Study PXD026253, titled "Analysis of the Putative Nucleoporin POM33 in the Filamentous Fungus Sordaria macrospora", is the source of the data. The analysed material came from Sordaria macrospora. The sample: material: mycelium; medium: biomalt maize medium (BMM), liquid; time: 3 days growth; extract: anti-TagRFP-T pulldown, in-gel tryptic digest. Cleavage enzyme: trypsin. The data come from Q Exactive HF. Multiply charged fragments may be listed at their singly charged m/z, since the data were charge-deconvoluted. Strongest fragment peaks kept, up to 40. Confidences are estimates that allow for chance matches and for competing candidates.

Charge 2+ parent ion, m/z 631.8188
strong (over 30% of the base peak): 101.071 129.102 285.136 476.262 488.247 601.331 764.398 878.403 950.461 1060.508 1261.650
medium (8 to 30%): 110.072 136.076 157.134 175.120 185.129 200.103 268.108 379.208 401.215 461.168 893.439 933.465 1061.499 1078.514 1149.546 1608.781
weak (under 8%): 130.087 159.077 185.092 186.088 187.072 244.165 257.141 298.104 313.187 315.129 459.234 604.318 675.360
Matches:
#1 LAQGEYISPER: strong, 90%
Modifications: none | Molecular formula: C55H87N15O19 | Precursor error: -5.7 ppm | Organism: Sordaria macrospora | Observed mass: 1261.623 Da | Residues the ladder does not order: P9-E10
Assignments: 101.071 -> Q immonium, 136.076 -> Y immonium, 157.134 -> a2, 159.077 -> internal GE-CO, 175.120 -> y1, 185.092 -> internal SP, 185.129 -> b2, 186.088 -> internal QG, 187.072 -> internal GE, 200.103 -> internal AQ, 313.187 -> b3, 315.129 -> internal QGE, 401.215 -> y3, 488.247 -> y4, 601.331 -> y5, 764.398 -> y6, 893.439 -> y7, 950.461 -> y8, 1060.508 -> y9-H2O, 1061.499 -> y9-NH3, 1078.514 -> y9, 1149.546 -> y10